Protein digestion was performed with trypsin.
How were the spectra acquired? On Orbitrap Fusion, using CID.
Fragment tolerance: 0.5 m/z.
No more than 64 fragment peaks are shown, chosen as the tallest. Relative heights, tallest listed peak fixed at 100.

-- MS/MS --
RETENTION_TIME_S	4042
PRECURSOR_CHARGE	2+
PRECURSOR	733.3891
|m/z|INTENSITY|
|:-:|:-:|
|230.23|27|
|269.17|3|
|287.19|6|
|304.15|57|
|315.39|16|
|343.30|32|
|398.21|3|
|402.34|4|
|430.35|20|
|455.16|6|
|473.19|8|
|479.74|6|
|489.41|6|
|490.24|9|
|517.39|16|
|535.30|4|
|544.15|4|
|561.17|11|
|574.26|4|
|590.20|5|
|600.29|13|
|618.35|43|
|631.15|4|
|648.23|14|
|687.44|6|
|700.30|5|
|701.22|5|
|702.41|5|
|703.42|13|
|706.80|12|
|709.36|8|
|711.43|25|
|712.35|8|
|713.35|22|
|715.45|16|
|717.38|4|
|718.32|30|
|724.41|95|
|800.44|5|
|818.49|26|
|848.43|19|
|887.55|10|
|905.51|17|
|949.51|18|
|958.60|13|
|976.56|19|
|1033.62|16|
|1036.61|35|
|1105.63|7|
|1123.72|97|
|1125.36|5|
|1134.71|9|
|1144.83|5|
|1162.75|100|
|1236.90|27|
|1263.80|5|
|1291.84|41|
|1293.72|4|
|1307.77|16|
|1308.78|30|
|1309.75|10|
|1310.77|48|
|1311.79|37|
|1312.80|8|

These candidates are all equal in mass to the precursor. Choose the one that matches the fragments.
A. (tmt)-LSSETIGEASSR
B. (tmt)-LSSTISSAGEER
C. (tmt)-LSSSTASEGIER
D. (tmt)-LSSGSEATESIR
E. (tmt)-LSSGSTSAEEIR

Option: B; peptide: (tmt)-LSSTISSAGEER. Matching b and y ions: 7 for A, 18 for B, 9 for C, 8 for D and 8 for E.

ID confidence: very strong, 99%
Assigned peaks: y2 = 304.15; y4 = 490.24; y5 = 561.17; y6 = 648.23; y8 = 848.43; y9 = 949.51; y10 = 1036.61; y11 = 1123.72; b1 = 343.30; b2 = 430.35; b3 = 517.39; b4 = 618.35; b6 = 818.49; b7 = 905.51; b8 = 976.56; b9 = 1033.62; b10 = 1162.75; b11 = 1291.84; y2-NH3 = 287.19; y4-NH3 = 473.19; y7-H2O = 717.38; y7-NH3 = 718.32; y11-H2O = 1105.63; b4-H2O = 600.29; b5-H2O = 713.35; b6-H2O = 800.44; b7-H2O = 887.55; b8-H2O = 958.60; a1 = 315.39; a2 = 402.34; a3 = 489.41; a5 = 703.42; a10 = 1134.71; a11 = 1263.80; prec-H2O 2+ = 724.41